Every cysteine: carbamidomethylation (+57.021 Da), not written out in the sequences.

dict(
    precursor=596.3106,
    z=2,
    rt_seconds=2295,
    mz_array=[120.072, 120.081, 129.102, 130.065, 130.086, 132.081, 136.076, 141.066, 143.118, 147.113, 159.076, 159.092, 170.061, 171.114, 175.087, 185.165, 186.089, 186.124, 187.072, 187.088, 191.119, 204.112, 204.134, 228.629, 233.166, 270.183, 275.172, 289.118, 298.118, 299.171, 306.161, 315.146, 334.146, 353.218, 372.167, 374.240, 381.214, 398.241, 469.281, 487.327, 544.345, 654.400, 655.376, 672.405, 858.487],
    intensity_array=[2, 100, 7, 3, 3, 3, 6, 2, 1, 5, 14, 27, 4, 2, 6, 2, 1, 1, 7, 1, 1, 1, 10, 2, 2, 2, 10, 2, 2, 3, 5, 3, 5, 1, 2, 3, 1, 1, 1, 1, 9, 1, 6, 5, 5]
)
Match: DAFWQGLVAGK [firm]
Calculated mass: 1190.6084 Da
Share of listed intensity explained: 81%
Cleavages seen: 9 of 10
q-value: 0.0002
Observed mass: 1190.607 Da
Order taken from the database: D1-A2
Peaks accounted for:
- 120.08: imm(F)
- 159.09: imm(W)
- 159.08: a2
- 275.17: y3
- 204.13: y2
- 544.35: y6
- 187.07: b2
- 129.10: y1-H2O
- 655.38: y7-NH3
- 672.41: y7
- 147.11: y1
- 858.49: y8
- 130.09: y1-NH3
- 374.24: y4
- 299.17: internal-QGL
- 315.15: internal-WQ
- 171.11: internal-GL
- 270.18: internal-GLV
- 372.17: internal-WQG
- 186.09: internal-QG
- 398.24: internal-QGLV
- 143.12: internal-GL-CO
- 487.33: y5
- 186.12: y2-H2O

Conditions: Proteolytic enzyme: trypsin. Spectra from Q Exactive HF, fragmentation method HCD.